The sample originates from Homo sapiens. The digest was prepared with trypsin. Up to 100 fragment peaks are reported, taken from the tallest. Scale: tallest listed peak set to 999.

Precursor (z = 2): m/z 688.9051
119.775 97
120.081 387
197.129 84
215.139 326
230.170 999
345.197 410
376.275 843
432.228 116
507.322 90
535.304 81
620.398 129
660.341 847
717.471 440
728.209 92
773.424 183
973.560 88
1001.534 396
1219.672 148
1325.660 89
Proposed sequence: [+229.1629]-DSLDIEVK[+229.1629] (65%) or [+229.1629]-DSLDLLDK[+229.1629] (15%)
Different peptides fit this precursor.
Observed mass: 1375.796 Da
Fragment annotation for the leading candidate: 376.275 (y(1)); 717.471 (y(4)); 345.197 (b(1)); 432.228 (b(2)); 660.341 (b(4)); 773.424 (b(5)); 1001.534 (b(7)); 230.170 (cleaved tag)